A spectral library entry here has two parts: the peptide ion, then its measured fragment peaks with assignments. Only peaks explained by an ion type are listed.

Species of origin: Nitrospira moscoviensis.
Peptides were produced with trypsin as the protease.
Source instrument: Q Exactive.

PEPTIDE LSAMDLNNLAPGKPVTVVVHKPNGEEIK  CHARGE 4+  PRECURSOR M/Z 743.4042
228.133 ... 14% (LN internal)
229.092 ... 18% (NN internal)
229.115 ... 7% (DL internal)
247.074 ... 12% (MD internal)
254.148 ... 54% (b3-H2O+)
260.195 ... 20% (y2+)
266.159 ... 14% (HK internal)
272.159 ... 21% (b3+)
283.175 ... 71% (PGK internal)
299.172 ... 8% (NLA internal)
318.110 ... 23% (AMD internal)
342.175 ... 29% (LNN internal)
343.160 ... 9% (DLN internal)
354.212 ... 9% (APGK internal)
405.141 ... 6% (SAMD internal)
413.210 ... 9% (NNLA internal)
457.202 ... 9% (DLNN internal)
479.297 ... 9% (PGKPV internal)
496.312 ... 12% (PVTVV internal)
500.218 ... 8% (b5-H2O+)
518.224 ... 7% (b5+)
526.279 ... 11% (y9++)
575.298 ... 6% (y5+)
625.340 ... 7% (y11++)
640.294 ... 8% (PNGEEI internal)
643.368 ... 9% (y18+++)
725.404 ... 11% (y13++)
780.771 ... 9% (y22+++)
786.394 ... 90% (y7+)
823.466 ... 54% (y15++)
859.393 ... 9% (b8+)
914.492 ... 28% (y8+)
916.019 ... 9% (y17++)
955.549 ... 7% (y18-H2O++)
956.037 ... 8% (y18-NH3++)
964.544 ... 100% (y18++)
1000.067 ... 31% (y19++)
1051.545 ... 28% (y9+)
1150.608 ... 21% (y10+)
1170.636 ... 6% (y22++)
1249.685 ... 18% (y11+)
1348.750 ... 8% (y12+)
1449.792 ... 8% (y13+)
1645.917 ... 40% (y15+)
ID confidence: confident

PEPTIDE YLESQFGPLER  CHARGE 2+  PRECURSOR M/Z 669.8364
101.071 ... 15% (immonium Q)
102.055 ... 14% (immonium E)
120.080 ... 31% (immonium F)
136.075 ... 100% (immonium Y)
158.092 ... 10% (y1-NH3+)
175.118 ... 47% (y1+)
249.158 ... 81% (a2+)
277.153 ... 26% (b2+)
514.294 ... 7% (y4+)
571.316 ... 27% (y5+)
718.380 ... 25% (y6+)
829.409 ... 7% (y7-NH3+)
846.433 ... 9% (y7+)
933.479 ... 25% (y8+)
1044.486 ... 9% (y9-H2O+)
1062.512 ... 31% (y9+)
ID confidence: confident

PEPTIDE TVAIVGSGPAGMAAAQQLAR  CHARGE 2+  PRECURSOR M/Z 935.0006
157.132 ... 11% (AI-CO internal)
173.128 ... 22% (a2+)
175.118 ... 19% (y1+)
185.127 ... 13% (AI internal)
201.122 ... 43% (b2+)
246.153 ... 7% (y2+)
254.149 ... 5% (b3-H2O+)
272.159 ... 100% (b3+)
284.195 ... 8% (VAI internal)
357.248 ... 13% (a4+)
359.239 ... 5% (y3+)
367.232 ... 9% (b4-H2O+)
385.243 ... 27% (b4+)
399.198 ... 4% (AAQQ internal)
686.390 ... 15% (y6+)
757.432 ... 11% (y7+)
828.465 ... 20% (y8+)
959.509 ... 6% (y9+)
1016.523 ... 22% (y10+)
1184.610 ... 46% (y12+)
1241.641 ... 40% (y13+)
1311.632 ... 5% (y14-NH3+)
1328.660 ... 27% (y14+)
1385.693 ... 74% (y15+)
1484.751 ... 29% (y16+)
ID confidence: confident

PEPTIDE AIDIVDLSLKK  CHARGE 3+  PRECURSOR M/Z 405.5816
84.081 ... 7% (immonium K-NH3)
86.097 ... 100% (immonium L/I)
88.039 ... 3% (immonium D)
129.102 ... 25% (y1-H2O+)
130.086 ... 3% (y1-NH3+)
147.112 ... 6% (y1+)
157.133 ... 76% (a2+)
173.128 ... 2% (LS-CO internal)
183.112 ... 4% (LS-H2O internal)
185.128 ... 12% (b2+)
187.107 ... 2% (VD-CO internal)
201.122 ... 91% (LS internal)
215.102 ... 3% (VD internal)
229.117 ... 28% (ID internal)
242.185 ... 5% (LK internal)
257.196 ... 2% (y2-H2O+)
275.206 ... 11% (y2+)
298.138 ... 5% (DLS-H2O internal)
300.155 ... 5% (b3+)
316.148 ... 5% (DLS internal)
328.184 ... 4% (DIV internal)
329.216 ... 2% (SLK internal)
388.290 ... 3% (y3+)
401.754 ... 3% (y7++)
415.218 ... 3% (VDLS internal)
429.231 ... 2% (DLSL internal)
458.295 ... 1% (y8++)
475.321 ... 7% (y4+)
588.404 ... 10% (y5+)
703.431 ... 16% (y6+)
784.484 ... 1% (y7-H2O+)
802.498 ... 18% (y7+)
ID confidence: confident

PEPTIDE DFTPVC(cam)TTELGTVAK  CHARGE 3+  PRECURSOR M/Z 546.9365
120.080 ... 53% (immonium F)
129.102 ... 31% (y1-H2O+)
130.086 ... 31% (y1-NH3+)
131.080 ... 7% (GT-CO internal)
133.042 ... 15% (immonium C(cam))
147.112 ... 25% (y1+)
159.075 ... 8% (GT internal)
169.132 ... 30% (PV-CO internal)
171.112 ... 6% (LG internal)
181.096 ... 5% (TP-H2O internal)
197.127 ... 17% (PV internal)
199.106 ... 7% (TP internal)
200.138 ... 5% (y2-H2O+)
201.122 ... 4% (y2-NH3+)
218.149 ... 22% (y2+)
231.096 ... 4% (TE internal)
235.106 ... 100% (a2+)
240.133 ... 8% (GTV-H2O internal)
258.143 ... 5% (GTV internal)
263.101 ... 31% (b2+)
280.164 ... 4% (TPV-H2O internal)
298.175 ... 6% (TPV internal)
317.216 ... 9% (y3+)
357.156 ... 9% (PVC(cam) internal)
364.147 ... 10% (b3+)
418.265 ... 5% (y4+)
458.205 ... 4% (TPVC(cam) internal)
475.284 ... 28% (y5+)
542.257 ... 5% (b5-H2O+)
588.369 ... 22% (y6+)
699.401 ... 5% (y7-H2O+)
717.409 ... 15% (y7+)
818.450 ... 9% (y8+)
919.507 ... 5% (y9+)
1079.533 ... 7% (y10+)
ID confidence: confident